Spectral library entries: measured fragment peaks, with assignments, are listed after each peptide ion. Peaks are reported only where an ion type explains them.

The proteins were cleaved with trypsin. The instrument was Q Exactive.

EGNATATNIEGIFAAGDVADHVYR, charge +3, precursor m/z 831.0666
1031.490 [100] y9 / 574.310 [94] y4 / 1320.633 [93] y12 / 1102.531 [92] y10 / 1173.567 [80] y11
283.104 [75] b3-H2O / 760.374 [48] y6 / 859.441 [48] y7 / 301.114 [40] b3 / 1490.746 [38] y14
216.098 [34] int. TN / 1620.783 [27] y15 13C / 1619.778 [24] y15 / 354.141 [23] b4-H2O / 974.471 [23] y8
455.188 [22] b5-H2O / 689.339 [22] y5 / 300.156 [17] int. IEG / 338.182 [17] y2 / 414.197 [16] int. NIEG
516.246 [14] y9++ / 660.816 [14] y12++ / 372.149 [14] b4 / 175.119 [13] y1 / 287.134 [13] int. NAT
329.182 [13] int. TNI / 746.377 [13] y14++ 13C / 551.768 [12] y10++ / 228.135 [12] int. NI / 526.224 [12] b6-H2O
200.139 [11] int. NI-CO / 810.399 [11] y15++ / 187.072 [11] b2 / 269.124 [11] int. NAT-H2O / 587.288 [11] y11++
437.250 [11] y3 / 219.113 [10] int. FA / 745.874 [10] y14++ / 1058.465 [10] b11 / 1041.453 [9] b11-NH3
172.072 [9] int. GN / 186.087 [9] int. NA / 173.092 [9] int. AT / 854.402 [9] b9-H2O / 1040.468 [9] b11-H2O
456.178 [8] b5-NH3 / 243.109 [8] int. GNA / 344.158 [7] a4 / 544.237 [7] b6 / 244.093 [7] int. AGD
473.199 [7] b5
Posterior probability: 0.99

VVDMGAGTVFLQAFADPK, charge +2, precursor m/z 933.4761
244.165 [100] y2 / 314.171 [95] b3 / 1036.544 [49] y9 / 171.149 [46] a2 / 1293.685 [32] y12
1135.615 [29] y10 / 1421.745 [28] y14 / 199.144 [27] b2 / 648.334 [27] y6 / 304.096 [26] int. DMG
375.131 [22] int. DMGA / 776.391 [21] y7 / 889.475 [20] y8 / 577.299 [20] y5 / 713.324 [16] b8-H2O
129.102 [16] y1-H2O / 226.154 [15] y2-H2O / 403.166 [14] int. VDMG / 389.218 [13] int. FLQ / 147.113 [12] y1
247.075 [12] int. DM / 219.080 [11] int. DM-CO / 430.229 [11] y4 / 242.150 [10] int. LQ / 1236.666 [10] y11
1364.720 [10] y13 / 573.268 [9] b6 / 812.389 [9] b9-H2O / 260.106 [9] int. MGA / 1667.822 [9] y16
359.191 [8] y3 / 200.103 [7] int. QA / 1219.644 [7] y11-NH3
Posterior probability: 0.99

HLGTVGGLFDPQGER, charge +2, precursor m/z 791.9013
586.293 [100] y5 / 251.150 [56] b2 / 223.155 [45] a2 / 110.072 [43] imm(H) / 1332.651 [33] y13
1075.518 [20] y10 / 997.508 [16] b10 / 175.119 [14] y1 / 782.891 [10] parent-H2O++ / 490.274 [8] b5-H2O
120.081 [7] imm(F) / 1445.734 [7] y14 / 391.209 [7] b4-H2O / 1174.580 [7] y11 / 290.161 [6] b3-H2O
508.289 [6] b5 / 226.118 [6] int. PQ / 569.271 [5] y5-NH3 / 308.170 [5] b3 / 409.219 [5] b4
1275.637 [5] y12 / 1018.498 [5] y9 / 979.494 [4] b10-H2O / 848.389 [4] y7 / 201.123 [4] int. TV
882.492 [4] b9 / 962.495 [3] y8 13C / 171.113 [3] int. LG / 961.487 [3] y8
Posterior probability: 0.99

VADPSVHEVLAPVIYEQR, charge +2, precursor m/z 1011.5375
904.488 [100] y7 / 1088.610 [80] y9 / 975.525 [68] y8 / 1453.779 [66] y12 / 1187.678 [65] y10
1316.720 [60] y11 / 869.471 [59] y15++ 13C / 868.967 [44] y15++ / 835.391 [31] b8 / 727.394 [29] y12++
303.177 [28] y2 / 934.462 [24] b9 / 551.279 [23] b6-H2O / 267.109 [23] int. HE / 649.330 [22] int. PSVHEV
706.349 [21] b7 / 366.177 [21] int. VHE / 708.368 [19] y5 / 569.291 [17] b6 / 421.218 [17] int. PSVH
452.214 [16] b5-H2O / 286.141 [15] b3 / 1118.583 [14] b11 / 175.119 [14] y1 / 595.281 [13] y4
1047.545 [13] b10 / 1298.717 [12] y11-H2O / 266.150 [11] int. PSV-H2O / 678.359 [9] a7 / 348.166 [9] int. VHE-H2O
185.092 [8] int. PS / 860.468 [7] y15-H2O++ 13C / 470.224 [7] b5 / 479.260 [7] int. HEVL / 282.109 [6] int. DPS-H2O
239.113 [6] int. HE-CO / 887.460 [6] y7-NH3 / 859.969 [6] y15-H2O++ / 284.161 [5] int. PSV / 300.119 [3] int. DPS
Posterior probability: 0.99

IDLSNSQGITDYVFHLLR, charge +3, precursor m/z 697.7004
1163.619 [100] y9 / 229.118 [67] b2 / 685.414 [63] y5 / 201.123 [51] a2 / 1333.729 [50] y11
947.544 [47] y7 / 1062.573 [40] y8 / 538.349 [34] y4 / 784.482 [30] y6 / 175.119 [28] y1
401.286 [25] y3 / 722.887 [20] y12-NH3++ / 202.082 [18] int. SN / 288.202 [16] y2 / 171.113 [13] int. GI
775.415 [13] y13++ 13C / 1276.705 [13] y10 / 582.314 [12] y9++ / 298.140 [11] int. DLS-H2O / 273.119 [11] int. SQG
216.098 [10] int. SQ / 875.450 [10] y15++ / 774.909 [10] y13++ / 271.104 [8] int. SNS-H2O / 474.277 [6] y7++
731.399 [6] y12++ / 217.081 [6] int. TD / 1461.786 [6] y12 / 316.149 [5] int. DLS / 289.114 [5] int. SNS
1548.828 [5] y13 / 667.368 [5] y11++ / 254.150 [5] int. GIT-H2O / 1444.743 [5] y12-NH3 / 299.173 [4] int. QGI
380.145 [4] int. TDY / 430.194 [4] int. DLSN / 285.135 [4] int. FH / 342.203 [4] b3 / 272.159 [4] int. GIT
411.223 [4] b4-H2O / 398.218 [4] int. FHL / 402.195 [3] int. LSNS / 174.088 [3] int. SN-CO / 429.233 [3] b4
Posterior probability: 0.99